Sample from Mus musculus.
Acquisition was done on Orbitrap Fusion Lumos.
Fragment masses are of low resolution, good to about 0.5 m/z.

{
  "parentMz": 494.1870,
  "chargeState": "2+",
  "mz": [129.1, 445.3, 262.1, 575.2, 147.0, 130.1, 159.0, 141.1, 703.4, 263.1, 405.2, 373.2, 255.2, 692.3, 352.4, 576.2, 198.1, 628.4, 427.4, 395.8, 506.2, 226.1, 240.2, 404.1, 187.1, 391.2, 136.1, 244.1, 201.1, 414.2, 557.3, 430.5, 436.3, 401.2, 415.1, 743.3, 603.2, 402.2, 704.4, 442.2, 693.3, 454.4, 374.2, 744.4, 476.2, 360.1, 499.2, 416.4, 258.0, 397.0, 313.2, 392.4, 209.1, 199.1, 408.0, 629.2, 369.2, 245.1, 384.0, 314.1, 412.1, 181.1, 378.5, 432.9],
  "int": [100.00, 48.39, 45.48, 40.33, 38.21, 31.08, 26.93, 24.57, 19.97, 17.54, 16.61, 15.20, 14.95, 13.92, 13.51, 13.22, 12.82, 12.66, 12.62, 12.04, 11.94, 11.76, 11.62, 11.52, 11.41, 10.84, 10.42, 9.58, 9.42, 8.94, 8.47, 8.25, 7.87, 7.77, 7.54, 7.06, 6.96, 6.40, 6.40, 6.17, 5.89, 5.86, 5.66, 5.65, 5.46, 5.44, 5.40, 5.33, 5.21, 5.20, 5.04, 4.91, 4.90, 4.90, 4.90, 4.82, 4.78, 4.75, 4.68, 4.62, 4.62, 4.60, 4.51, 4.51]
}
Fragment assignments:
m/z 147.0: y1+ +K
m/z 262.1: y2+ +D
m/z 391.2: y3+ +E
m/z 506.2: y4+ +D
m/z 187.1: b2+ +GE
m/z 129.1: y1-H2O+
m/z 244.1: y2-H2O+
m/z 373.2: y3-H2O+
m/z 575.2: y5-H3PO4+
m/z 703.4: y6-H3PO4+
m/z 352.4: y6-H3PO4++
m/z 384.0: b4-H3PO4+
m/z 499.2: b5-H3PO4+
m/z 628.4: b6-H3PO4+
m/z 743.3: b7-H3PO4+
m/z 159.0: a2+
m/z 445.3: prec-H3PO4++
m/z 576.2: y5-H3PO4+ isotope
m/z 629.2: b6-H3PO4+ isotope
m/z 704.4: y6-H3PO4+ isotope
Top candidate: GEKS[+79.9663]DEDK [99%]
Modifications: phosphorylation on S4 | Chemical formula: C35H59N10O21P | Calculated mass: 986.3594 Da | Intensity explained: 54% | Neutral mass: 986.359 Da